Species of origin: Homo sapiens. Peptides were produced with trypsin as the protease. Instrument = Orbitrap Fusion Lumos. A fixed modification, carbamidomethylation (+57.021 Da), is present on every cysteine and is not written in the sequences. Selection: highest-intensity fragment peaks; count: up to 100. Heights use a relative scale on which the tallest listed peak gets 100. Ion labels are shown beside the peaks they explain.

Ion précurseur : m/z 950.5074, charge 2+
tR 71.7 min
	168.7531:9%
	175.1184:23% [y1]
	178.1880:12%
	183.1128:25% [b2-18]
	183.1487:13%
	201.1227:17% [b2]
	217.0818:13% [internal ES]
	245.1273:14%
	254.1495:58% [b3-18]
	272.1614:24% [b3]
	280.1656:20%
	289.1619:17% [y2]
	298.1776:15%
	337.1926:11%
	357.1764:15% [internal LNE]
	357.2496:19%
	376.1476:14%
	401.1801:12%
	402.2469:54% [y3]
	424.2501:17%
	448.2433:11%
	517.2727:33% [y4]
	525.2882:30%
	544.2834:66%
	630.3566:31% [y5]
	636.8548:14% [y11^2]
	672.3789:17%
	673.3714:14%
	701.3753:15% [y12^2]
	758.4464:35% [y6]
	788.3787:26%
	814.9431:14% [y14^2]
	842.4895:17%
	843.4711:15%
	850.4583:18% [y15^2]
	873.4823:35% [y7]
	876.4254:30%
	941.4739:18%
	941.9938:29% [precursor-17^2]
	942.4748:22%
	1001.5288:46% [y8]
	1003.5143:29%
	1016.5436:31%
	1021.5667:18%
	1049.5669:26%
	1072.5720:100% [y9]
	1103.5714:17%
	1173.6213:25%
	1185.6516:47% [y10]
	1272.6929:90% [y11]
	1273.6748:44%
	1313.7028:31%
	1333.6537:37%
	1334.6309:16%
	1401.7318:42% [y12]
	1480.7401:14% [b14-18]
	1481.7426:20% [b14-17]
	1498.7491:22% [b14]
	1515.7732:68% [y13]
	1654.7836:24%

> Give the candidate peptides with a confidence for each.
LSALNESLAQDKLDLNR
Est. probability: 99%

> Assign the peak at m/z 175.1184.
m/z 175.1184 represents y1, namely the last residue (R), charge 1+.